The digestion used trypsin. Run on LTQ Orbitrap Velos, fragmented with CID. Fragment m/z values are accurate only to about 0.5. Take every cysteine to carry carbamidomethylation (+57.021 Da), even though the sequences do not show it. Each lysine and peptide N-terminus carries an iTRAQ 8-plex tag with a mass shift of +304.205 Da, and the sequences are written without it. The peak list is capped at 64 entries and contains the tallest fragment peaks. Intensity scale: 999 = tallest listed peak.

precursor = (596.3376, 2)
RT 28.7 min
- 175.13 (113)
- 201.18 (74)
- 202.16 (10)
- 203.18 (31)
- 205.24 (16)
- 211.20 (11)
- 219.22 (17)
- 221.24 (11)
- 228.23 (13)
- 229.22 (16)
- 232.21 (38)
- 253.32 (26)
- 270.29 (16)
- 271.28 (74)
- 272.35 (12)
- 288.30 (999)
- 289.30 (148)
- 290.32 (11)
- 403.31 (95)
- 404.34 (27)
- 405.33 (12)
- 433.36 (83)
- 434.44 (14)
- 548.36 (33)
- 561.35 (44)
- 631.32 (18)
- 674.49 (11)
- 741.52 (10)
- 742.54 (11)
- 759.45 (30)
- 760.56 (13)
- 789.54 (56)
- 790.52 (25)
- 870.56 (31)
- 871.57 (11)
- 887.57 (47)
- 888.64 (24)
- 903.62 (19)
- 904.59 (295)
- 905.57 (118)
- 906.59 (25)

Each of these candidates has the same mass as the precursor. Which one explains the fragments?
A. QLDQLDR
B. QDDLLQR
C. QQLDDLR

The answer is C. How many b and y ions does each candidate match? 6 for A, 4 for B and 10 for C.

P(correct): 0.98
Marked peaks: 175.13: y1, 271.28: y2-17, 288.30: y2, 403.31: y3, 404.34: y3 M+1, 433.36: b1, 434.44: b1 M+1, 561.35: b2, 759.45: y6, 760.56: y6 M+1, 789.54: b4, 790.52: b4 M+1, 887.57: b5-17, 888.64: b5-17 M+1, 904.59: b5, 905.57: b5 M+1